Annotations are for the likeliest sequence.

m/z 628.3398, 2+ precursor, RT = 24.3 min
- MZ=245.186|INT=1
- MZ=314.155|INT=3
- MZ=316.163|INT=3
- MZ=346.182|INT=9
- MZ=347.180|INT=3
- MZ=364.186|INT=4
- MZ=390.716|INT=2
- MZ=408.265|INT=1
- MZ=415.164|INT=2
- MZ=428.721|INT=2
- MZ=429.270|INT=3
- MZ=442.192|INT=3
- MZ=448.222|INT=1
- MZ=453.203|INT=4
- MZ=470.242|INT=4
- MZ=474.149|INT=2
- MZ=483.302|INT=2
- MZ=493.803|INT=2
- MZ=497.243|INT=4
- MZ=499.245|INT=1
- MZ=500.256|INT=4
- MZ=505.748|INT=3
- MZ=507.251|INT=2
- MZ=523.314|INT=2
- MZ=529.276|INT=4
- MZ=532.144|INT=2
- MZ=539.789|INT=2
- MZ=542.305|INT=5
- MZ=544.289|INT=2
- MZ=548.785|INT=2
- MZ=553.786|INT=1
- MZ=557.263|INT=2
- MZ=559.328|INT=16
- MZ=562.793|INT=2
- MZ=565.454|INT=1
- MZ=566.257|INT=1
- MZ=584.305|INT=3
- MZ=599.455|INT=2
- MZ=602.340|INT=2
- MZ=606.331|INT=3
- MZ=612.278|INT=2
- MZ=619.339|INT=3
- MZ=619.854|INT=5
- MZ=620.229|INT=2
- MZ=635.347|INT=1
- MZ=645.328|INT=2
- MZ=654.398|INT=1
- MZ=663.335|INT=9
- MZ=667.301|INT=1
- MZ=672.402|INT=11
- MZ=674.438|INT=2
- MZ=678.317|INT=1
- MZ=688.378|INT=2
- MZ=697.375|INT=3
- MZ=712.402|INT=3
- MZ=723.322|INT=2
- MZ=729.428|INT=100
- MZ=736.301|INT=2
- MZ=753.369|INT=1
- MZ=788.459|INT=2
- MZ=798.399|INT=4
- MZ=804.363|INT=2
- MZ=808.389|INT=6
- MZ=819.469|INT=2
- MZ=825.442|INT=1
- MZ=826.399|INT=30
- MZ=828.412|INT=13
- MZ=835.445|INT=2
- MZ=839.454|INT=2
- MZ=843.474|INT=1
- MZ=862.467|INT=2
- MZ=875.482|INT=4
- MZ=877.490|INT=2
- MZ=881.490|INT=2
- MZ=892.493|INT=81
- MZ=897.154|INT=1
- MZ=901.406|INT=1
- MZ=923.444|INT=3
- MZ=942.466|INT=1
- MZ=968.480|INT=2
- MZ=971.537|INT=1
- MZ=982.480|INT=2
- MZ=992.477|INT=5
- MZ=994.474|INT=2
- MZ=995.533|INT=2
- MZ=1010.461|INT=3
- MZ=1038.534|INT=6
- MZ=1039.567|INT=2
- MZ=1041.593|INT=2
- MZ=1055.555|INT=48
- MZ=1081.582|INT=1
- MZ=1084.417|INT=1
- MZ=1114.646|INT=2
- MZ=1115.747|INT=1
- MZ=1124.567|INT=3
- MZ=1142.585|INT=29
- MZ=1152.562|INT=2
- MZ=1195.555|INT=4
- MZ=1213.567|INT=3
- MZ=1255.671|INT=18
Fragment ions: 346.182 is b_3-H2O | 364.186 is b_3 | 448.222 is internal-YGIN | 497.243 is internal-YYGI | 559.328 is y_5 | 562.793 is y_10-H2O++ | 566.257 is b_5-H2O | 619.339 is precursor-H2O++ | 672.402 is y_6 | 712.402 is y_7-NH3 | 729.428 is y_7 | 892.493 is y_8 | 1038.534 is y_9-NH3 | 1055.555 is y_9 | 1124.567 is y_10-H2O | 1142.585 is y_10 | 1255.671 is precursor
Best match: LSYYGINQGLK
ID confidence: 0.99
Other possibilities: none close
Theoretical neutral mass: 1254.6608 Da
Intensity explained: 59%
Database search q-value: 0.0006
Residues whose order the peaks leave open: N7-K11

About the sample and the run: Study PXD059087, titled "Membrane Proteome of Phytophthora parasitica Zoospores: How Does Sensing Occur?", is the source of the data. Taxon: Phytophthora nicotianae. Experimental condition: material: zoospore flagella membrane fraction; time: zoospore stage; medium: V8 liquid medium, then 2% water agar for 7 days, zoospores released in water; extract: membrane-enriched (Mem-PER), SDS-PAGE gel band in-gel tryptic digest. Proteolytic enzyme: trypsin. The experiment used timsTOF Pro as its mass spectrometer.